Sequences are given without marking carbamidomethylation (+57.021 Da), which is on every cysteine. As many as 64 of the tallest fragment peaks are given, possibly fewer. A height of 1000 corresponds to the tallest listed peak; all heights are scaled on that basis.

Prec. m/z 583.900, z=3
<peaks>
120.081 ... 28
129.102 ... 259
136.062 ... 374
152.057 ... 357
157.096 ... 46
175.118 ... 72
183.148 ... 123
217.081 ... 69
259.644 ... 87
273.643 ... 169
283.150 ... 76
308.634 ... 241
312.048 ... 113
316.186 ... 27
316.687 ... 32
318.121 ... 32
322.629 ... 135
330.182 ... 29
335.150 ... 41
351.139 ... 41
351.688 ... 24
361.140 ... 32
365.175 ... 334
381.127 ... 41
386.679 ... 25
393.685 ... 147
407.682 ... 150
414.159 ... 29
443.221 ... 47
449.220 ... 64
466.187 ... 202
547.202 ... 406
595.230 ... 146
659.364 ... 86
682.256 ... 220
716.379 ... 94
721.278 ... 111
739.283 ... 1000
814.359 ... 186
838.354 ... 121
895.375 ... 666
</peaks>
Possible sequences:
#1 GRS[+79.9663]PS[+79.9663]PIGVGSEMCR (secure, 99%)
Modified residues: phosphorylation on S3 and phosphorylation on S5
Bond coverage: 9 of 14
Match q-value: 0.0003
Species: Homo sapiens
Observed mass: 1748.678 Da
Residues whose order the peaks leave open: G1-S3, P4-I7
Interpreted peaks: int. GV-CO 129.102; int. GV 157.096; y1 175.118; int. SE 217.081; b3-H3PO4 283.150; y2-NH3 318.121; b6-H3PO4(2+) 322.629; y2 335.150; y6-H2O(2+) 361.140; b3 381.127; b8-H3PO4(2+) 407.682; y3 466.187; b5-H3PO4 547.202; y4 595.230; y5 682.256; y6-H2O 721.278; y6 739.283; b8-H3PO4 814.359; y7 838.354; y8 895.375

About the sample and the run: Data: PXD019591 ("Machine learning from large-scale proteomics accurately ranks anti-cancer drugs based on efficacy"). The material is from Homo sapiens. Recorded for this sample: material: cancer cell line. Cleavage enzyme: trypsin. Instrument for these spectra: Q Exactive Plus.